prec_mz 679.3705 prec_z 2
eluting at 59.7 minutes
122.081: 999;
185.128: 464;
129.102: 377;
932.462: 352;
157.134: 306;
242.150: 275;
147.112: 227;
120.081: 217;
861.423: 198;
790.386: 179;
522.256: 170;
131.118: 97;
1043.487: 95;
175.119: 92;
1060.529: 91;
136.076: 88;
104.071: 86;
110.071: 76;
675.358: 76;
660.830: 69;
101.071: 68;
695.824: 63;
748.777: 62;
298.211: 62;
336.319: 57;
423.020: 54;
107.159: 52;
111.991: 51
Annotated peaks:
147.11  y1 +K
675.36  y6
790.39  y7 +D
861.42  y8 +A
932.46  y9 +A
1060.53  y10 +Q
185.13  b2 +AL
298.21  b3 +I
129.10  y1-H2O
1043.49  y10-NH3
522.26  y10-NH3 2+
157.13  a2
242.15  internal IQ
101.07  Q immonium
Best match: ALIQAADDADKVK - high
Cleavages seen: 7 of 12
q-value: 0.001
Stretches of unproven order: A1-L2, D8-V12

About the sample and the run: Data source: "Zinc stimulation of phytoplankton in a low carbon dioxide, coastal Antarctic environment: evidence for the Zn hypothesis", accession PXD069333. Recorded for this sample: organism: marine phytoplankton community (marine metagenome); material: seawater particulate biomass on GFF filter; setting: coastal Antarctic surface ocean, shipboard incubation; treatment: iron + zinc. Proteins were proteolysed with trypsin. What were the spectra measured on? Orbitrap Fusion.